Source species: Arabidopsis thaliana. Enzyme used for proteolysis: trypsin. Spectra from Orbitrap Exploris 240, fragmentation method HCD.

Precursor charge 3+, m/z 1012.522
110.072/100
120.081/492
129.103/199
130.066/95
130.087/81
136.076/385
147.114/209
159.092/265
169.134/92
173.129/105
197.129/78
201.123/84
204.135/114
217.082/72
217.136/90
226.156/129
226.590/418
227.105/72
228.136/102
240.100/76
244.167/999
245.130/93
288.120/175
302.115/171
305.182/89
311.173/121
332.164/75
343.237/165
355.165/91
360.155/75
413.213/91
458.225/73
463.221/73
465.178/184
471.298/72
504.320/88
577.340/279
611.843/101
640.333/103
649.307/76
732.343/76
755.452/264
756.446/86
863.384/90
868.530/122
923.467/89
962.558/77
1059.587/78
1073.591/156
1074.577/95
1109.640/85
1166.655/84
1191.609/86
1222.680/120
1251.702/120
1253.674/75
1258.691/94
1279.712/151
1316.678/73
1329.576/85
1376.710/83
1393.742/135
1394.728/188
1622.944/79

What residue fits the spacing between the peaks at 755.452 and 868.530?
The residue matching the gap of 113.078 is leucine or isoleucine (L/I), residue mass 113.084.

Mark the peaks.
120.081 is immonium F; 129.103 is y1-H2O; 130.087 is y1-NH3; 136.076 is immonium Y; 147.114 is y1; 159.092 is immonium W; 169.134 is VP-CO internal; 173.129 is TV-CO internal; 197.129 is VP internal; 201.123 is TV internal; 226.156 is y2-H2O; 227.105 is PE internal; 228.136 is NI internal; 244.167 is y2; 302.115 is b2; 343.237 is y3; 355.165 is PEQ internal; 413.213 is QLGN internal; 463.221 is DYLA internal; 465.178 is b3; 471.298 is y4; 611.843 is y11^2; 649.307 is b5; 732.343 is b6-H2O; 755.452 is y7; 863.384 is b7-H2O; 868.530 is y8; 1222.680 is y11; 1279.712 is y12; 1329.576 is b11; 1376.710 is y13-NH3; 1393.742 is y13

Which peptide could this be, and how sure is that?
WDYLATMFTEAITVNGPEQLGNIQVPK (near certain, 99%)